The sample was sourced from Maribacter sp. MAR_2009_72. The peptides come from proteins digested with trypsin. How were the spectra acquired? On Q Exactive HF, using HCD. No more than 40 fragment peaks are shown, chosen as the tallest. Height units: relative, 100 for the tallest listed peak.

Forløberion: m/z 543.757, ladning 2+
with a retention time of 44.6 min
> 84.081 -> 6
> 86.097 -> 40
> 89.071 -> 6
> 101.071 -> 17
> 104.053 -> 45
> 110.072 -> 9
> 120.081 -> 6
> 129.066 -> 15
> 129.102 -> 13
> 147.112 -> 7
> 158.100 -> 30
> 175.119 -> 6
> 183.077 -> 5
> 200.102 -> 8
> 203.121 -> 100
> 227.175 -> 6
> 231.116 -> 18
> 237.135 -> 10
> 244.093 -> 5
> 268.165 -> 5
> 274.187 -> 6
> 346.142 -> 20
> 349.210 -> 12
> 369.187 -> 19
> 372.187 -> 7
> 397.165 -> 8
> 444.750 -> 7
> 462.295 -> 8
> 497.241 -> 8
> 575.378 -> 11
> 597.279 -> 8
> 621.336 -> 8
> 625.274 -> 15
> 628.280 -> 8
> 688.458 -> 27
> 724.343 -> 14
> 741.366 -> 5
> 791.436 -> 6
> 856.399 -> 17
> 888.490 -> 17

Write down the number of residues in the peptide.
Number of residues: 9.

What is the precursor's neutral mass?
1085.499 Da, from (m/z − 1.00728) × 2.

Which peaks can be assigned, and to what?
imm L/I (86.097), imm Q (101.071), imm M (104.053), imm H (110.072), a2 (203.121), b2 (231.116), internal HV (237.135), b3 (346.142), y3 (369.187), internal MQH (397.165), y4 (497.241), y5 (628.280), y6-NH3 (724.343), y6 (741.366), y7 (856.399)

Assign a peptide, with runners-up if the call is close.
MVDLMQHVN
Posterior probability: 99%
Lower-ranked matches: none close